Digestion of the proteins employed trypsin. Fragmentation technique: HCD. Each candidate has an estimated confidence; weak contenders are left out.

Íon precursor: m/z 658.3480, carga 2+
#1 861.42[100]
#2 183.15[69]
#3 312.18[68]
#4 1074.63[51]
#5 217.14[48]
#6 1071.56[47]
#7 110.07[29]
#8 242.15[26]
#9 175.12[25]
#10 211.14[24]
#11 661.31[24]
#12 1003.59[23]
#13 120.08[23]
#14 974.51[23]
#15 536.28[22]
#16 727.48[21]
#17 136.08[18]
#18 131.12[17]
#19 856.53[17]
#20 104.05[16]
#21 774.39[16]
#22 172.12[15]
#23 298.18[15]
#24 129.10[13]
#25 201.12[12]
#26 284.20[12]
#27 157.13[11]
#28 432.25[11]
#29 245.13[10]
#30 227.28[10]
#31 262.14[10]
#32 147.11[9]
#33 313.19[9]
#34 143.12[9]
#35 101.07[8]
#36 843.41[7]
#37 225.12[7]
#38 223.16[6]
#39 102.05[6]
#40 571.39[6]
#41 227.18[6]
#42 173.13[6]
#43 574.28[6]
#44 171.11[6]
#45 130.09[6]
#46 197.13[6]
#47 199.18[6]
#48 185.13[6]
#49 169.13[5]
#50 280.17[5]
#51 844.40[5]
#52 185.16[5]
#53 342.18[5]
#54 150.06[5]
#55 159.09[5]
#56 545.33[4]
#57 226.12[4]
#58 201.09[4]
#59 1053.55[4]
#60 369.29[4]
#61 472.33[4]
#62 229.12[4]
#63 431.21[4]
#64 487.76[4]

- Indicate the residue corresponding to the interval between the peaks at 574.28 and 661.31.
  gap=87.03; residue=serine (S); residue mass=87.03

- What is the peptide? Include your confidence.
  MLPISLSFDHR (0.99)

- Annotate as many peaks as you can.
  861.42  y7
183.15  int(LP-CO)
312.18  y2
217.14  a2
1071.56  y9
110.07  imm. H
175.12  y1
211.14  int(LP)
661.31  y5
120.08  imm. F
974.51  y8
536.28  y9^2+
104.05  imm. M
774.39  y6
298.18  int(PIS)
201.12  int(IS)
245.13  b2
843.41  y7-H2O
173.13  int(IS-CO)
574.28  y4
280.17  int(PIS-H2O)
844.40  y7-NH3
342.18  b3
1053.55  y9-H2O
431.21  y7^2+
487.76  y8^2+